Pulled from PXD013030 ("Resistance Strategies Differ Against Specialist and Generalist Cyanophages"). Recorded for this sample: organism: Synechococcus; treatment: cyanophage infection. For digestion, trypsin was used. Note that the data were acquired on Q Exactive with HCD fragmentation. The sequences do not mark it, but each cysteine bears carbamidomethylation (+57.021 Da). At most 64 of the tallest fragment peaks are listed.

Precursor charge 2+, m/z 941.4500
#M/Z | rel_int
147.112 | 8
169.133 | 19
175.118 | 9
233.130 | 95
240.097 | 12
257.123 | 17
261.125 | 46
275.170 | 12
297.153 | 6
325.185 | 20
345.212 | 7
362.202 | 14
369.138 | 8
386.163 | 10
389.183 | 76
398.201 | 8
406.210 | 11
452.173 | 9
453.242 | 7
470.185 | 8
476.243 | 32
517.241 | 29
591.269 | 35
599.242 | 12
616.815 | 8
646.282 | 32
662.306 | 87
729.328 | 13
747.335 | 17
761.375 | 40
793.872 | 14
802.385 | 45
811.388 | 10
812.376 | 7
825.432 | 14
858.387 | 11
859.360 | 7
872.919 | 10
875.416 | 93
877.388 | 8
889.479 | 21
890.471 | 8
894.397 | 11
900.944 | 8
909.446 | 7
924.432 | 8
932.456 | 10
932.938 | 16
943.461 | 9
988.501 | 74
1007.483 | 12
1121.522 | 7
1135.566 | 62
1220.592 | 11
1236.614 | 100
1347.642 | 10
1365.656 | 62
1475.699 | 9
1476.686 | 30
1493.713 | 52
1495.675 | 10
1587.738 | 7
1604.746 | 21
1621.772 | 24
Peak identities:
147.112: y1
275.170: y3
362.202: y4
476.243: y5
591.269: y6
662.306: y7
761.375: y8
875.416: y9
988.501: y10
1135.566: y11
1236.614: y12
1365.656: y13
1493.713: y14
1621.772: y15
811.388: y15^2
261.125: b2
389.183: b3
517.241: b4
646.282: b5
747.335: b6
894.397: b7
1007.483: b8
1121.522: b9
1220.592: b10
858.387: y9-NH3
1347.642: y13-H2O
1475.699: y14-H2O
1476.686: y14-NH3
1604.746: y15-NH3
802.385: y15-H2O^2
325.185: b3-CH4SO
453.242: b4-CH4SO
233.130: a2
909.446: precursor-CH4SO^2
932.938: precursor-NH3^2
257.123: int QQ
386.163: int QQE
Proposed sequence: M(ox)IQQETFLNVADNSGAK, 99%
Modified residues: oxidation on M1 | Chemical formula: C79H128N22O29S | Precursor error: -4.5 ppm | Explained intensity: 82% | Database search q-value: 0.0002 | Precursor neutral mass: 1880.885 Da | Order not shown by the fragments: M1-I2, G15-A16